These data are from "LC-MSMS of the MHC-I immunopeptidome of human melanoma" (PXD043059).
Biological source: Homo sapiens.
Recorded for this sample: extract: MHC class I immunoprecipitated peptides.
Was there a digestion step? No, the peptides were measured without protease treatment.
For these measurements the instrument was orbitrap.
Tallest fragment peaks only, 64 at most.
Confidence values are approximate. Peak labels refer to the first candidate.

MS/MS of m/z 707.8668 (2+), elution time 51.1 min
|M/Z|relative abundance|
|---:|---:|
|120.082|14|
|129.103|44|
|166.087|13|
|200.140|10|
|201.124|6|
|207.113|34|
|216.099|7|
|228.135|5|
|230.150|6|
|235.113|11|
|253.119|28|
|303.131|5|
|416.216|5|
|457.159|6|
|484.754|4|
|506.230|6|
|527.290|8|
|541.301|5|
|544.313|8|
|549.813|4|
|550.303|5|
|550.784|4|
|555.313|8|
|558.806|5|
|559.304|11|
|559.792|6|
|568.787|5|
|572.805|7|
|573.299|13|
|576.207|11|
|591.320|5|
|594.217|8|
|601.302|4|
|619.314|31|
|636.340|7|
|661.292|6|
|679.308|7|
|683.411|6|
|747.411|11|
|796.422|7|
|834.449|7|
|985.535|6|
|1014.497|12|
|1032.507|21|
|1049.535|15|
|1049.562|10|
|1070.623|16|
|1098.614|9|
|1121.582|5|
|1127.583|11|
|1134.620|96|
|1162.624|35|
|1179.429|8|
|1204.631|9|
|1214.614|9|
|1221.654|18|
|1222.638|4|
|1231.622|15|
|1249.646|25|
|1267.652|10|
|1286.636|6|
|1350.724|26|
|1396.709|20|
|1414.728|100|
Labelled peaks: 120.082 imm. F, 166.087 y1, 230.150 b2, 253.119 y2, 303.131 internal STN, 416.216 internal STNI, 506.230 b4, 555.313 b5-64, 572.805 b10-18(2+), 573.299 b10-17(2+), 591.320 a5, 601.302 b5-18, 619.314 b5, 683.411 b6-64, 747.411 b6, 796.422 y7, 834.449 b7, 985.535 b9-64, 1032.507 b9-17, 1049.535 b9, 1098.614 b10-64, 1121.582 y10-64, 1134.620 a10, 1162.624 b10, 1221.654 a11, 1222.638 y11-64, 1249.646 b11, 1286.636 y11, 1414.728 precursor
Proposed peptide: KTM(ox)ELKSTNISF (confidence 0.99)
Elemental formula: C61H103N15O21S
Calculated monoisotopic mass: 1413.7174 Da
Backbone bonds with an ion: 9 of 11
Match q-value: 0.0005
Source protein: PRELI domain containing protein 3B (PRELID3B, Q9Y3B1)
Residues: 89-100